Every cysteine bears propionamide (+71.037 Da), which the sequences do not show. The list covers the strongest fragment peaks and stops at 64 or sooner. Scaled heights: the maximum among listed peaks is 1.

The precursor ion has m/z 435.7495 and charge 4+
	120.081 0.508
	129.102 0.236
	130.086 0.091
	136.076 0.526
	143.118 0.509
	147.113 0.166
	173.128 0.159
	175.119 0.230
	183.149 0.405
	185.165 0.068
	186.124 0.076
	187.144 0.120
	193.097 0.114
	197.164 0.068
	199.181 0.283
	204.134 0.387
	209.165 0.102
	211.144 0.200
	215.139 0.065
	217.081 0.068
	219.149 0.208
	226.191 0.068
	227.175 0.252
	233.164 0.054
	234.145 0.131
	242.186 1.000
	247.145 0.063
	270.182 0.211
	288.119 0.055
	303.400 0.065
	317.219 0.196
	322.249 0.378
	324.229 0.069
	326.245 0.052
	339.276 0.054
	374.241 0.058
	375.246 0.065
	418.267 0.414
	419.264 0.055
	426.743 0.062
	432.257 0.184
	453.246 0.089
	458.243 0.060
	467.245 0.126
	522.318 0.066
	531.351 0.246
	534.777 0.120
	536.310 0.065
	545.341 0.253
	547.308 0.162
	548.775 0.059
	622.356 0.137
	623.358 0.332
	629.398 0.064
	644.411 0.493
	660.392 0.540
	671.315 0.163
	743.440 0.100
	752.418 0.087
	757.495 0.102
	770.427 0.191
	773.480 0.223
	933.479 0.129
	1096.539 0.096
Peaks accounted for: y1+ (147.113) | y2+ (204.134) | y3+ (317.219) | y4+ (418.267) | y5+ (531.351) | b8+ (933.479) | b8++ (467.245) | b9+ (1096.539) | b9++ (548.775) | y1-H2O+ (129.102) | y1-NH3+ (130.086) | y2-H2O+ (186.124) | b8-H2O++ (458.243) | SEA internal (288.119) | imm. F (120.081) | imm. Y (136.076)
Putative peptide: RKDFVSEAYLITLGK
Estimated confidence: low
Not ruled out: RKDFVSEAYLLTLGK - low

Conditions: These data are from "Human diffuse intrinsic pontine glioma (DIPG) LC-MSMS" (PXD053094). The biological source of the sample is Homo sapiens. Experimental condition: material: anti-Flag immunoprecipitate from whole-cell lysate; extract: Flag affinity pull-down, SDS-PAGE gel bands. Peptides were produced with trypsin as the protease. MS/MS on Q Exactive HF, fragmentation by HCD.